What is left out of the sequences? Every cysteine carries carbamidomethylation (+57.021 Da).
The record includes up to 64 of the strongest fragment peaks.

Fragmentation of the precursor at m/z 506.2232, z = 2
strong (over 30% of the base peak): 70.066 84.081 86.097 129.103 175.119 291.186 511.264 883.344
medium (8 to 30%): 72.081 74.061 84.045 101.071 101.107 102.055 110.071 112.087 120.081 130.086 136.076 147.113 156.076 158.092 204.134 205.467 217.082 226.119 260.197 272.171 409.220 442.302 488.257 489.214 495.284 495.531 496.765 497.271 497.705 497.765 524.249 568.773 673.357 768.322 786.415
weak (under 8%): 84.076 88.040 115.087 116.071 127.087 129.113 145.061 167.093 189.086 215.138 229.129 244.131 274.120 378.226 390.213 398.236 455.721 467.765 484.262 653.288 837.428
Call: KDDEDSFR
Match confidence: 0.99
PTMs: none
Monoisotopic mass: 1010.4305 Da
Error: +1.3 ppm
Intensity explained: 33%
From protein: 5'-3' exoribonuclease 2 (XRN2, Q9H0D6)
Residues: 408-415
Organism: Homo sapiens
Observed mass: 1010.432 Da
Residues whose order the peaks leave open: S6-F7
Explained peaks:
  175.119 y(1)
  409.220 y(3)
  524.249 y(4)
  653.288 y(5)
  768.322 y(6)
  883.344 y(7)
  244.131 b(2)
  158.092 y(1)-NH3
  226.119 b(2)-H2O
  101.107 a(1)
  497.705 p-NH3++
  84.045 imm E-H2O
  84.081 imm K-NH3
  88.040 imm D
  102.055 imm E
  112.087 imm R-NH3
  120.081 imm F
  129.113 imm R

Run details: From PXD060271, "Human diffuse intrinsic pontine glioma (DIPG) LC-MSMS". Sample from Homo sapiens. The sample: material: cells; extract: anti-Flag immunoprecipitation. Proteins were subjected to digestion with trypsin. Tandem mass spectra were obtained on Q Exactive HF by means of HCD fragmentation.